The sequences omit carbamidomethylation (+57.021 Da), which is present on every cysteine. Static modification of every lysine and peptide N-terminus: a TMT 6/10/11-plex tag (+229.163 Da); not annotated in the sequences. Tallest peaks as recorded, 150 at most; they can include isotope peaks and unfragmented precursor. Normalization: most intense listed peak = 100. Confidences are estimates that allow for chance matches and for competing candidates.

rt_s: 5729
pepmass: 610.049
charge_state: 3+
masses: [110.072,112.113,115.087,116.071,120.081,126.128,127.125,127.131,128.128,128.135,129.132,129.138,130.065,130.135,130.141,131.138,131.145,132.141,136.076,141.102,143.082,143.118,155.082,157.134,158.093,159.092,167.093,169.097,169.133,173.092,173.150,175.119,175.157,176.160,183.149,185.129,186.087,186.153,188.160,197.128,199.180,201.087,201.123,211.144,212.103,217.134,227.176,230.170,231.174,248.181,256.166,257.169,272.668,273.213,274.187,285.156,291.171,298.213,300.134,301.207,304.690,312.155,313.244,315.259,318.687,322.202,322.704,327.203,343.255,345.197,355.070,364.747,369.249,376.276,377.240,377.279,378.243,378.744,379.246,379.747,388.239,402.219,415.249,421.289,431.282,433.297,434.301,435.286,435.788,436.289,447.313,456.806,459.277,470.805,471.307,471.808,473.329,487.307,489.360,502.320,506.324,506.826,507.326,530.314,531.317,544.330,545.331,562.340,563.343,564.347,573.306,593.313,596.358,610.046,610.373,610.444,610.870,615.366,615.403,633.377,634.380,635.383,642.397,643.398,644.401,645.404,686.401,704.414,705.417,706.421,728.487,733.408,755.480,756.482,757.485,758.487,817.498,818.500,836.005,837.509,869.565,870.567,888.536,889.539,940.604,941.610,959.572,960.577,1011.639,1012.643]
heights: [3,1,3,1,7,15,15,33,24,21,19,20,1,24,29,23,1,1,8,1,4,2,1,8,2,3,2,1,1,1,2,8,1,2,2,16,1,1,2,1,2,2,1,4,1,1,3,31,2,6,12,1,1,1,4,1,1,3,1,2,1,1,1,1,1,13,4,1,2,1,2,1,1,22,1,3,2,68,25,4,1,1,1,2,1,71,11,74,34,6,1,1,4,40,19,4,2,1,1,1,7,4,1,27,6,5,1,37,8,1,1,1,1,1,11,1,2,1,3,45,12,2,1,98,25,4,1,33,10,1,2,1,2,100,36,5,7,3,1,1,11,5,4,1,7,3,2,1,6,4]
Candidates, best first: {"ASAALILAALAAEGK": 0.99}
Theoretical neutral mass: 1827.1235 Da
Intensity explained: 69%
Protein: UDP-N-acetylglucosamine 1-carboxyvinyltransferase (murA, Q31QC2)
Neutral mass: 1827.125 Da
Assigned peaks: 115.09 AA-CO internal; 126.13 reporter ion; 127.13 reporter ion; 127.13 reporter ion; 128.13 reporter ion; 128.14 reporter ion; 129.13 reporter ion; 129.14 reporter ion; 130.14 reporter ion; 130.14 reporter ion; 131.14 reporter ion; 131.15 reporter ion; 132.14 reporter ion 13C; 143.08 AA internal; 157.13 AL-CO internal; 173.09 AE-CO internal; 185.13 AL internal; 199.18 LI-CO internal; 201.09 AE internal; 227.18 LI internal; 230.17 cleaved tag; 231.17 cleaved tag 13C; 256.17 AAL internal; 257.17 AAL internal 13C; 272.67 y3-H2O++; 273.21 a1; 298.21 ALI internal; 301.21 b1; 327.20 AALA internal; 369.25 AALI internal; 376.28 y1; 377.28 y1 13C; 388.24 b2; 431.28 a3; 433.30 y2; 434.30 y2 13C; 459.28 b3; 502.32 a4; 530.31 b4; 531.32 b4 13C; 544.33 y3-H2O; 545.33 y3-H2O 13C; 562.34 y3; 563.34 y3 13C; 564.35 y3 13C2; 610.05 precursor+++; 615.37 y4-H2O; 615.40 a5; 633.38 y4; 634.38 y4 13C; 635.38 y4 13C2; 643.40 b5; 644.40 b5 13C; 645.40 b5 13C2; 686.40 y5-H2O; 704.41 y5; 705.42 y5 13C; 706.42 y5 13C2; 728.49 a6; 756.48 b6; 757.49 b6 13C; 758.49 b6 13C2; 817.50 y6; 818.50 y6 13C; 869.57 b7; 870.57 b7 13C; 888.54 y7; 889.54 y7 13C; 940.60 b8; 941.61 b8 13C; 959.57 y8; 960.58 y8 13C; 1011.64 b9; 1012.64 b9 13C

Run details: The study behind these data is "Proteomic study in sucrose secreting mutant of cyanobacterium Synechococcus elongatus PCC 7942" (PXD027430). The biological source of the sample is Synechococcus elongatus PCC 7942 = FACHB-805. Proteomic analysis of a Synechococcus elongatus PCC 7942 strain engineered for inducible sucrose secretion, to see how sucrose export changes the proteome. Samples were TMT-labelled and pooled, so the single run holds several conditions mixed together. Recorded for this sample: strain: PCC 7942. Enzyme used for proteolysis: trypsin. Instrument = Q Exactive HF.